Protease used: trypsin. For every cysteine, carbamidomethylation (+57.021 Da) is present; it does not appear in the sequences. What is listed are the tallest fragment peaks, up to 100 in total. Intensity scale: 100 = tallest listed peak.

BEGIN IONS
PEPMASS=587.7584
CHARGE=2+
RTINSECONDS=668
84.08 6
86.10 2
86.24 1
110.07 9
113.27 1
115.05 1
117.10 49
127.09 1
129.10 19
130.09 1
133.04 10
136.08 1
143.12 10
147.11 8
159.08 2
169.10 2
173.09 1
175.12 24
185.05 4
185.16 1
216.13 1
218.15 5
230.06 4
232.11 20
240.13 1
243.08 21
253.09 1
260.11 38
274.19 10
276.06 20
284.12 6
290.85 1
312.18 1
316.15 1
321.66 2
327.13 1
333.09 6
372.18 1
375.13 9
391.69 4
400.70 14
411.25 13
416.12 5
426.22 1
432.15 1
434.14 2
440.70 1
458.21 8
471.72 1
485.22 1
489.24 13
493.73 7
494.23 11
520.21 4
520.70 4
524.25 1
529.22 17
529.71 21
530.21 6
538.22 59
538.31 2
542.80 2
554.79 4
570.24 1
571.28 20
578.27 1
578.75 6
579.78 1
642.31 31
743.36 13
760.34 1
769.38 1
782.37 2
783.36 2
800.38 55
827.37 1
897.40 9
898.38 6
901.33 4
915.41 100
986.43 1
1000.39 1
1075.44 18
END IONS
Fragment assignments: 915.41 -> y8, 538.22 -> y9++, 800.38 -> y7, 260.11 -> b2, 642.31 -> y5, 175.12 -> y1, 529.71 -> y9-NH3++, 232.11 -> a2, 571.28 -> y4, 276.06 -> int(CD), 1075.44 -> y9, 529.22 -> y9-H2O++, 400.70 -> y7++, 411.25 -> y3, 743.36 -> y6, 274.19 -> y2, 133.04 -> Imm-C(cam), 375.13 -> b3, 110.07 -> Imm-H, 897.40 -> y8-H2O, 458.21 -> y8++, 898.38 -> y8-NH3, 578.75 -> precursor-H2O++, 333.09 -> int(CDG), 901.33 -> b8, 391.69 -> y7-H2O++, 783.36 -> y7-NH3, 782.37 -> y7-H2O, 159.08 -> int(GT), 434.14 -> int(CDGT), 321.66 -> y5++, 1000.39 -> b9, 372.18 -> y6++, 432.15 -> b4, 173.09 -> int(TA)
Candidate peptides:
1) VCDGTACHVR (confidence 99%)
Precursor error: +0.3 ppm; Share of listed intensity explained: 71%; Bonds covered: 9 of 9; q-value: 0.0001; Precursor neutral mass: 1173.502 Da